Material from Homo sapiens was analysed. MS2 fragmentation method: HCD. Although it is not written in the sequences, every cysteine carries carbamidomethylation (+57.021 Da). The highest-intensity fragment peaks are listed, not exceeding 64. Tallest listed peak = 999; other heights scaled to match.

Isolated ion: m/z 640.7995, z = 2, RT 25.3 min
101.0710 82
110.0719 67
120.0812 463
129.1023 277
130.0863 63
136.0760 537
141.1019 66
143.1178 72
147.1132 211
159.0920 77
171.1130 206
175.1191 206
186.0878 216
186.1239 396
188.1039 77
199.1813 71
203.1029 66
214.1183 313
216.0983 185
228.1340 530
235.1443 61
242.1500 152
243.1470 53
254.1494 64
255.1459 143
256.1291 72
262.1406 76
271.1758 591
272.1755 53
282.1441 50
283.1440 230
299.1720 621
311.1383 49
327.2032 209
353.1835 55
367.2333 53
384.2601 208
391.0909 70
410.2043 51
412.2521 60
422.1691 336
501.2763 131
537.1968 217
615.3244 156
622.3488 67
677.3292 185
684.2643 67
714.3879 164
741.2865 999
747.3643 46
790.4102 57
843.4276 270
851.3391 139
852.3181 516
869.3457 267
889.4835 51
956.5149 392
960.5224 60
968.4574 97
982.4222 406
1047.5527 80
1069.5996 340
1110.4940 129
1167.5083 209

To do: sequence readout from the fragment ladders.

Neutral precursor mass: 1279.584 Da, from m/z 640.7995 at charge 2+.

y series read C-terminus first; origin at water plus a proton (19.018):
y1 147.1132: +128.0954 = K
y2 262.1406: +115.0274 = D
y3 422.1691: +160.0285 = C(+57.02)
y4 537.1968: +115.0277 = D
y5 684.2643: +147.0675 = F
y6 741.2865: +57.0222 = G
y7 869.3457: +128.0592 = Q
y8 982.4222: +113.0765 = L/I
y? 1110.4940: +128.0718 = tentatively Q, or A + G, order unknown
y? 1167.5083: +57.0143 = G
Step from the last y ion to MH+: 113.08 = L/I

b-ion series, N-terminus onward, starting at 1.007 (a proton):
b2 171.1130: +170.1057 = tentatively A + V, or G + L/I, order unknown
b3 228.1340: +57.0210 = G
b4 299.1720: +71.0380 = A
b5 412.2521: +113.0801 = L/I

The assignment is LGGALQGFDCDK, and calculation gives its mass as 1279.587 Da. These steps cannot tell L from I.

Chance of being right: 99%
Explained peaks: 147.1132 y1, 262.1406 y2, 422.1691 y3, 537.1968 y4, 684.2643 y5, 741.2865 y6, 869.3457 y7, 982.4222 y8, 1110.4940 y10, 1167.5083 y11, 171.1130 b2, 228.1340 b3, 299.1720 b4, 412.2521 b5, 129.1023 y1-18, 130.0863 y1-17, 851.3391 y7-18, 852.3181 y7-17, 143.1178 a2, 271.1758 a4, 384.2601 a5, 186.0878 internal QG, 242.1500 internal LQ, 391.0909 internal DCD, 101.0710 immonium Q, 120.0812 immonium F